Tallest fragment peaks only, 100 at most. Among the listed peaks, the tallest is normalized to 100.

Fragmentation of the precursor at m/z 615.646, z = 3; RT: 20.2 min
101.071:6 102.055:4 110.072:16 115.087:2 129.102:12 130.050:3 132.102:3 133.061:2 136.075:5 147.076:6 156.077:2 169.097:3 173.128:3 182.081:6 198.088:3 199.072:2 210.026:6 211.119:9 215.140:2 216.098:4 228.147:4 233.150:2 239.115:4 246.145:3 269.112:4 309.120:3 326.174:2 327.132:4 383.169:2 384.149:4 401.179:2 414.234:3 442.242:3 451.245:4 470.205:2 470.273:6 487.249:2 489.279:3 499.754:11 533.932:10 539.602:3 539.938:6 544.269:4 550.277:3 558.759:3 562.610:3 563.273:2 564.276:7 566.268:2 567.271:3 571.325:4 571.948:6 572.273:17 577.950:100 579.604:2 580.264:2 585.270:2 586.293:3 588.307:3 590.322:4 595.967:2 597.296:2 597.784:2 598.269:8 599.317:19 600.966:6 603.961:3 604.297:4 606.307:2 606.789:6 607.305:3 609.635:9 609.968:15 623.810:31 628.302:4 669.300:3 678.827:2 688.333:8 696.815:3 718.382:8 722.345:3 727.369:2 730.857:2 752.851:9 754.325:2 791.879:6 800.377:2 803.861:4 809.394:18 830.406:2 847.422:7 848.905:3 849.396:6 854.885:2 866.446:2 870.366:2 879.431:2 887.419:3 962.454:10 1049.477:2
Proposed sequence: ARLEEQRDEQTSRNL (prob. 99%)
Modified residues: none; Monoisotopic mass: 1843.9137 Da; Explained intensity: 39%; Bond coverage: 13 of 14; Protein: Unconventional myosin-XVIIIa (MYO18A, Q92614); Position in protein: 1178-1192; Precursor neutral mass: 1843.916 Da
Assignments:
101.071,imm. Q
102.055,imm. E
132.102,y(1)
211.119,b(2)-NH3
228.147,b(2)
246.145,y(2)
383.169,internal RDE-H2O
401.179,internal RDE
442.242,b(7)++
470.273,b(4)
489.279,y(4)
499.754,b(8)++
564.276,b(9)++
590.322,y(5)
599.317,b(5)
609.635,p-H2O+++
609.968,p-NH3+++
623.810,y(10)++
628.302,b(10)++
678.827,b(11)++
688.333,y(11)++
718.382,y(6)
722.345,b(12)++
727.369,b(6)
752.851,y(12)++
791.879,b(13)-NH3++
800.377,y(13)-H2O++
809.394,y(13)++
830.406,y(7)-NH3
847.422,y(7)
848.905,b(14)-NH3++
866.446,b(7)-NH3
962.454,y(8)

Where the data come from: The biological material was derived from Homo sapiens. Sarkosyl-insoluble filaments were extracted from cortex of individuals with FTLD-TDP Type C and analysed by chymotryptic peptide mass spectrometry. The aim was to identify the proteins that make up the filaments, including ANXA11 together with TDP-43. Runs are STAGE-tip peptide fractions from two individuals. Sample details: material: prefrontal cortex, sarkosyl-insoluble filament extract; clinical group: FTLD-TDP type C; extract: sarkosyl-insoluble, chymotrypsin digest; fraction: 1. Digestion enzyme: chymotrypsin. How were the spectra acquired? On Q Exactive Plus, using HCD.